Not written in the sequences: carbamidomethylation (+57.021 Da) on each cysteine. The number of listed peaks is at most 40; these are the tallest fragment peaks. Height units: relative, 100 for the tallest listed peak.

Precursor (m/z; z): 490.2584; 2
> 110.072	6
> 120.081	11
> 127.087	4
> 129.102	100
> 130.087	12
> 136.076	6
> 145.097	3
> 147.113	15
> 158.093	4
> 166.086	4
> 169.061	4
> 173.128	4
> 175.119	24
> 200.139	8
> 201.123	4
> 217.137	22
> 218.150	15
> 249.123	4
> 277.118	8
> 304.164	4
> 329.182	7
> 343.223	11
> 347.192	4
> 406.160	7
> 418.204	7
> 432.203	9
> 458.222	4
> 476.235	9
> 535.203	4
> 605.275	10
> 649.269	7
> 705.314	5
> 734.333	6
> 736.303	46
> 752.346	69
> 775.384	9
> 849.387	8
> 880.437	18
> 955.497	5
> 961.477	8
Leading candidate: VKFEEEAK
Estimated confidence: 0.99
Other candidates: none close
Modified residues: none | Molecular formula: C44H70N10O15 | Theoretical neutral mass: 978.5022 Da | Share of listed intensity explained: 59% | Cleavages seen: 7 of 7 | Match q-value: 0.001 | Measured neutral mass: 978.502 Da | Order not fixed by the main ion series: none
Fragment matches:
> 110.072	6 ?
> 120.081	11 imm(F)
> 127.087	4 ?
> 129.102	100 y1-H2O
> 130.087	12 y1-NH3
> 136.076	6 ?
> 145.097	3 ?
> 147.113	15 y1
> 158.093	4 ?
> 166.086	4 ?
> 169.061	4 ?
> 173.128	4 ?
> 175.119	24 ?
> 200.139	8 y2-H2O
> 201.123	4 y2-NH3
> 217.137	22 ?
> 218.150	15 y2
> 249.123	4 ?
> 277.118	8 ?
> 304.164	4 ?
> 329.182	7 y3-H2O
> 343.223	11 ?
> 347.192	4 y3
> 406.160	7 int FEE
> 418.204	7 ?
> 432.203	9 ?
> 458.222	4 y4-H2O
> 476.235	9 y4
> 535.203	4 int FEEE
> 605.275	10 y5
> 649.269	7 ?
> 705.314	5 ?
> 734.333	6 y6-H2O
> 736.303	46 ?
> 752.346	69 y6
> 775.384	9 ?
> 849.387	8 ?
> 880.437	18 y7
> 955.497	5 ?
> 961.477	8 ?

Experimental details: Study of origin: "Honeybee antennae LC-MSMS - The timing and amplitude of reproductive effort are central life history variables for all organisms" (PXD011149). The origin of the sample is Apis mellifera. Proteolysis was carried out with trypsin. Acquisition was done on Q Exactive.